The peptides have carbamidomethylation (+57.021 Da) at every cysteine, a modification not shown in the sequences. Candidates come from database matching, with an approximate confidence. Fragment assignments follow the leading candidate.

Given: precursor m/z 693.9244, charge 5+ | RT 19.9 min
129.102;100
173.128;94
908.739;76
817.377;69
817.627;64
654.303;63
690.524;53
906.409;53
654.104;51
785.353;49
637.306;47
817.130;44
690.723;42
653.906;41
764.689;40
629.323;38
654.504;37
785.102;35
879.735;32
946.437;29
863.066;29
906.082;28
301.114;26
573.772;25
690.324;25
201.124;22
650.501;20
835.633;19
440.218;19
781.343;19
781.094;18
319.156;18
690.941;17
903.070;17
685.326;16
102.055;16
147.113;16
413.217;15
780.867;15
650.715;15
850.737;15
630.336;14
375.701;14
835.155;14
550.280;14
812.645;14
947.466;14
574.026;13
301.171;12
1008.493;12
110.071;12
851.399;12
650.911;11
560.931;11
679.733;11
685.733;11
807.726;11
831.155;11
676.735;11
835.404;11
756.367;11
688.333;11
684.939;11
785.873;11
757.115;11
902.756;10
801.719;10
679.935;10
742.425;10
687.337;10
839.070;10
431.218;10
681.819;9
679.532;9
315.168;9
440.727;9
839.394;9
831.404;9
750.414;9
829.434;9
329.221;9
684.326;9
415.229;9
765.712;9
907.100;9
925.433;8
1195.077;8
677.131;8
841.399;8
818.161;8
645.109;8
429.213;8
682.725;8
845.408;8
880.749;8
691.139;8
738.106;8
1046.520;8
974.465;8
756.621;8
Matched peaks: y1 147.113, y3 413.217, y4 550.280, y5 637.306, y5^2+ 319.156, y6^2+ 375.701, y7^2+ 440.218, y14^3+ 560.931, y19^3+ 764.689, y22^3+ 879.735, y23^3+ 908.739, y24^3+ 946.437, y28^5+ 653.906, b2 201.124, b3 329.221, b6 629.323, b6^2+ 315.168, b8 829.434, b8^2+ 415.229, b23^3+ 863.066, b24^3+ 906.082, y1-H2O 129.102, y7-H2O^2+ 431.218, a2 173.128, precursor-H2O^5+ 690.324, precursor-NH3^5+ 690.524, int(N[Deamidated]GQ) 301.114, int(KN[Deamidated]GQ) 429.213, imm(E) 102.055, imm(H) 110.071, y28^5+ M+1 654.104, y28^5+ M+2 654.303, y28^5+ M+3 654.504, precursor-NH3^5+ M+1 690.723, b24^3+ M+1 906.409
Leading candidate: SLKN[Deamidated]GQISSEEPKQEEEREQGSDEISHHEK, leaning; else SLKNGQ[Deamidated]ISSEEPKQEEEREQGSDEISHHEK, doubtful
Source protein: Caldesmon (CALD1, Q05682) | Residues: 227-256 | Organism: Homo sapiens

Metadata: Species of origin: Homo sapiens. Note that fragmentation was by HCD.